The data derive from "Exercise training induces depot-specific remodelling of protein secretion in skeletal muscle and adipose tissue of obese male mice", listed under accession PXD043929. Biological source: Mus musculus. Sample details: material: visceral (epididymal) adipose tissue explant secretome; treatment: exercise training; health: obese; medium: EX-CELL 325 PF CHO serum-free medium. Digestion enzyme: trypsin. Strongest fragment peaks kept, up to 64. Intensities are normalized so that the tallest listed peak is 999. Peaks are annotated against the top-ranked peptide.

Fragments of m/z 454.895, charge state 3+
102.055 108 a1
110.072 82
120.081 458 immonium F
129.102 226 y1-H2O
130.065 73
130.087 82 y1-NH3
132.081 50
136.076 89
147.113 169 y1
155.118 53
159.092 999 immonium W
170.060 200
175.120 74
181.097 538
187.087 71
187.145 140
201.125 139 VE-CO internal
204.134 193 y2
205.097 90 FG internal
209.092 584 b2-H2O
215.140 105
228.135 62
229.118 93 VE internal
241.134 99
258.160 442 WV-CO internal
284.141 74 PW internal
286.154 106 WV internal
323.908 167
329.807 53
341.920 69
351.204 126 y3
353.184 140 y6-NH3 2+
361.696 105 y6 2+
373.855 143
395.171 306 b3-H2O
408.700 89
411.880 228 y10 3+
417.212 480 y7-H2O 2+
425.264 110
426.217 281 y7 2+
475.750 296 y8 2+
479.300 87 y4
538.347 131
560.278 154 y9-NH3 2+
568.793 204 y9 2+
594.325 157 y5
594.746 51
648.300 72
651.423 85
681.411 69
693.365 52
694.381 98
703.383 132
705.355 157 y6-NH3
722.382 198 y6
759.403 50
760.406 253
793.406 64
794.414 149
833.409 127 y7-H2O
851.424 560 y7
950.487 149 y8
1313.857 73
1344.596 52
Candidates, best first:
1. EPWVEQDKFGK (confidence 0.99)
Mods: none; Formula: C63H91N15O19; Calculated mass: 1361.6616 Da; Intensity explained: 68%; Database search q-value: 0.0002; Source protein: 4-hydroxyphenylpyruvate dioxygenase (Hpd, P49429); Residues: 120-130; Taxon: Mus musculus; Precursor neutral mass: 1361.663 Da